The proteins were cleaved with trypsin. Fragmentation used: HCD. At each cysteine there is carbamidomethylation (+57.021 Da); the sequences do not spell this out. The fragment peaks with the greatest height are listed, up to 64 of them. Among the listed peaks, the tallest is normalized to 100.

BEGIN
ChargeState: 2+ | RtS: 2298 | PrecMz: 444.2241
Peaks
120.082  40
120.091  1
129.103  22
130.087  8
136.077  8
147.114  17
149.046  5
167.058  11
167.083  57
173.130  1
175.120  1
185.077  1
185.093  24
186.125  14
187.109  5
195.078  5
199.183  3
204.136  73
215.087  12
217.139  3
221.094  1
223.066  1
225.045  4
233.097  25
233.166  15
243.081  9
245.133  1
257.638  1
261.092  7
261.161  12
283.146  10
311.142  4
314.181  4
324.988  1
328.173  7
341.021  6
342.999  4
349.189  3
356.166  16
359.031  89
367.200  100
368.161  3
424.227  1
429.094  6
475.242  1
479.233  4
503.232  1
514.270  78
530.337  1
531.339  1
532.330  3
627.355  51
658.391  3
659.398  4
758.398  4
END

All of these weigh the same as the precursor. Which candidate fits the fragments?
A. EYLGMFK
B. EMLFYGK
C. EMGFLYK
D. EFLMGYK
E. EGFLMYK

Result: B, EMLFYGK. Matched b and y ions by option: 2 for A, 9 for B, 5 for C, 3 for D and 2 for E.

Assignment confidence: secure
Identified fragments:
* 367.200 = y3
* 514.270 = y4
* 204.136 = y2
* 627.355 = y5
* 120.082 = Imm-F
* 233.097 = a2
* 129.103 = y1-H2O
* 147.114 = y1
* 356.166 = b3-H2O
* 233.166 = int. LF-CO
* 186.125 = y2-H2O
* 261.161 = int. LF
* 283.146 = int. FY-CO
* 243.081 = b2-H2O
* 136.077 = Imm-Y
* 130.087 = y1-NH3
* 261.092 = b2
* 187.109 = y2-NH3
* 314.181 = y5^2+
* 758.398 = y6
* 311.142 = int. FY
* 349.189 = y3-H2O
* 217.139 = int. ML-CO
* 368.161 = int. FYG
* 424.227 = int. LFY
* 257.638 = y4^2+
* 503.232 = b4-H2O
* 245.133 = int. ML
* 221.094 = int. YG